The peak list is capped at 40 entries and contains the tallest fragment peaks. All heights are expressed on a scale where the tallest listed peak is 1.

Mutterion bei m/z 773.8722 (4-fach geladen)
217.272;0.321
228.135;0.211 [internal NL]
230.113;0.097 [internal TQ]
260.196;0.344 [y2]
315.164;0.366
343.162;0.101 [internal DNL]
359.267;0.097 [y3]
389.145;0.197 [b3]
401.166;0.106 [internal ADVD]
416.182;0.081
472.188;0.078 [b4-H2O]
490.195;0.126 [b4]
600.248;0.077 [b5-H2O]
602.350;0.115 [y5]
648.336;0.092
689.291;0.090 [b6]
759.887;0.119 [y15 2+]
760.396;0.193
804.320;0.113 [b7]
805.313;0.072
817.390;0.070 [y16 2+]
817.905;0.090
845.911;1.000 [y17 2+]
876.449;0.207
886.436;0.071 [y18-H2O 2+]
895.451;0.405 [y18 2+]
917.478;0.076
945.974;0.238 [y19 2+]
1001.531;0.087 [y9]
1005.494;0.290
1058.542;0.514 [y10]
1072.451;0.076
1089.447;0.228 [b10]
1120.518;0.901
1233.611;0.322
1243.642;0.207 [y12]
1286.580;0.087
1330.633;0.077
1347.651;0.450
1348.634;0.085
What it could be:
* SDWTQADVDALTVGDSSTGKGGDNLNEVLK, probability 99%
PTMs: none
Formula: C129H206N36O52
Error: +0.5 ppm
Intensity explained: 55%
Protein match: MFS transporter (IGS65_006205, A0AAX1K0G0)
Position in protein: 320-349
Neutral mass: 3091.460 Da
Residues whose order the peaks leave open: S1-W3, Q5-A6, V8-A10, S16-T18, G19-K20, G22-L25, N26-E27, L29-K30
Probably mixed in: SINLDEDLMQEIK (2+), giving b3 315.164, y5 648.336, y7 876.449, y8 1005.494, y9 1120.518, y11 1347.651

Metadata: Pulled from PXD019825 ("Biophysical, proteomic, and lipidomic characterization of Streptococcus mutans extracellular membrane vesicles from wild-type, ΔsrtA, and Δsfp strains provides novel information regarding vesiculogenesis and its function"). The sample is from Streptococcus mutans serotype C. Recorded for this sample: material: cytoplasmic membrane; medium: Terleckyj defined medium; genotype: srtA deletion. Proteins were subjected to digestion with trypsin. These spectra were measured on Q Exactive HF.